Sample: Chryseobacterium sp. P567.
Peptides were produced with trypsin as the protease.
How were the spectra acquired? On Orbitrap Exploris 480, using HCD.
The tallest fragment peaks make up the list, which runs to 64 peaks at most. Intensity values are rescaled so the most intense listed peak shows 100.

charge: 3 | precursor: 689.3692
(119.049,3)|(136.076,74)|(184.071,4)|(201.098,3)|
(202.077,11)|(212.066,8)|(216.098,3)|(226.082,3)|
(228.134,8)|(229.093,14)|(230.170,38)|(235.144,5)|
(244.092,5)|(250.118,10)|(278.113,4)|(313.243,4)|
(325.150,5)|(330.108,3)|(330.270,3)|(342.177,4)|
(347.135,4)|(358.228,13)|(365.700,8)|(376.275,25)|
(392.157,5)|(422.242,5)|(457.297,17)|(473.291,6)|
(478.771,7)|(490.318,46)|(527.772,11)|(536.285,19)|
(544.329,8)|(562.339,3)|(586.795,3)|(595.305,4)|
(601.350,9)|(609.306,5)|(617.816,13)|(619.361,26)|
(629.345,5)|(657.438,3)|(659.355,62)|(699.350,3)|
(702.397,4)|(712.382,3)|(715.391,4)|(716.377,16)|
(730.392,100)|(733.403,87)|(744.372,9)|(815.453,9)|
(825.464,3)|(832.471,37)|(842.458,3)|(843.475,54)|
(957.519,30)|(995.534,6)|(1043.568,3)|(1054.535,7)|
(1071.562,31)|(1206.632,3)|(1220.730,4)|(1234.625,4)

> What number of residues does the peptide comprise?
14 amino acid residues.

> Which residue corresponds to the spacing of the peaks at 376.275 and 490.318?
Between the peaks lies a gap of 114.043, matching asparagine (N), for which the residue mass is 114.043.

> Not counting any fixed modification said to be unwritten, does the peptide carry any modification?
Yes, the peptide has a TMT 6/10/11-plex tag on the N-terminus and a TMT 6/10/11-plex tag on K14.

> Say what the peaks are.
imm(Y) = 136.076 | NN-CO internal = 201.098 | NE-CO internal = 216.098 | NE-H2O internal = 226.082 | LN internal = 228.134 | NN internal = 229.093 | intact tag = 230.170 | NE internal = 244.092 | NY-CO internal = 250.118 | NY internal = 278.113 | LNN internal = 342.177 | b1 = 358.228 | y1 = 376.275 | NNY internal = 392.157 | b2 = 457.297 | y2-NH3 = 473.291 | y2 = 490.318 | b3 = 544.329 | y3-H2O = 601.350 | y3 = 619.361 | b4 = 659.355 | a5 = 702.397 | b5-H2O = 712.382 | y4-H2O = 715.391 | y4-NH3 = 716.377 | b5 = 730.392 | y4 = 733.403 | b6-H2O = 825.464 | y5 = 832.471 | b6 = 843.475 | b7 = 957.519 | y6 = 995.534 | a8 = 1043.568 | b8-NH3 = 1054.535 | b8 = 1071.562 | a9 = 1206.632 | b9 = 1234.625

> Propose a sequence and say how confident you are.
[TMT6plex]-QVSDALNNYVNENK[TMT6plex]
Assignment confidence: confident, 99%

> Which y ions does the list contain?
y1, y2, y3, y4, y5 and y6.

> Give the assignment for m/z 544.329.
The peak at m/z 544.329 comes from b3, that is, the first 3 residues (QVS), charge 1+.

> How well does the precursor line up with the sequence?
The calculated m/z equals 689.3688; accordingly, the error equals +0.6 ppm.

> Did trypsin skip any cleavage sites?
There are none.